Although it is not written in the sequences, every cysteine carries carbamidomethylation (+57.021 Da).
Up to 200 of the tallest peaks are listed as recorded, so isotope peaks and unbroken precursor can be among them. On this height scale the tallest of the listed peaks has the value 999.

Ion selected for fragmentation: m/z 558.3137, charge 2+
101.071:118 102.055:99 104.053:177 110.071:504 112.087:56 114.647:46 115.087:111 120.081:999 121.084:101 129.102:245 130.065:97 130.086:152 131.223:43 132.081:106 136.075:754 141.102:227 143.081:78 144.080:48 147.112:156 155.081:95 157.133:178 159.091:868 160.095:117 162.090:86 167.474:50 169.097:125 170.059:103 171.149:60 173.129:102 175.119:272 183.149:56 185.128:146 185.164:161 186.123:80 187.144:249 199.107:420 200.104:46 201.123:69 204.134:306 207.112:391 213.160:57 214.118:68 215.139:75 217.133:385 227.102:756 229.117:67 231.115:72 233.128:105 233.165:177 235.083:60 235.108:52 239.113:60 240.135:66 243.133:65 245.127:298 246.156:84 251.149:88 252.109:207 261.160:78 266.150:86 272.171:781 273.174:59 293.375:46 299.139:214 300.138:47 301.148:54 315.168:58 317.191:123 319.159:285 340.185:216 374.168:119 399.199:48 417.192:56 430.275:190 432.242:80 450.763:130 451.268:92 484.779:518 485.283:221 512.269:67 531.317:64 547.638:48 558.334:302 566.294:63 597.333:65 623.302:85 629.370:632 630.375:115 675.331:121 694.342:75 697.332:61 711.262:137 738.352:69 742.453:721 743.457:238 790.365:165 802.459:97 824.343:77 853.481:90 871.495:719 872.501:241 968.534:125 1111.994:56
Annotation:
y1	175.119
y2	246.156
y3	317.191
y4	430.275
y6	629.370
y7	742.453
y8	871.495
y9^2	484.779
b2	245.127
b3	374.168
y8-H2O	853.481
a2	217.133
int PEL	340.185
immonium Q	101.071
immonium E	102.055
immonium R-NH3	112.087
immonium F	120.081
immonium F isotope	121.084
y9^2 isotope	485.283
y6 isotope	630.375
y7 isotope	743.457
y8 isotope	872.501
Putative peptide: FPELAQIAAR 99%
Modifications: none
Monoisotopic mass: 1114.6135 Da
Precursor mass error: -0.6 ppm
Bonds covered: 8 of 9
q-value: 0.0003
Order not fixed by the main ion series: A5-Q6

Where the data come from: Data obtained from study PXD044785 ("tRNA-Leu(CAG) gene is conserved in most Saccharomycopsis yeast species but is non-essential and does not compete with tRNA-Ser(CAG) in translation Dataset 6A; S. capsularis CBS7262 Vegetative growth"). The sample derives from Saccharomycopsis capsularis. Experimental condition: strain: CBS7262; material: cells; time: vegetative growth, 3 days; medium: YPD agar. Protease used: trypsin. Peptides were fragmented with HCD and the spectra were recorded on Q Exactive.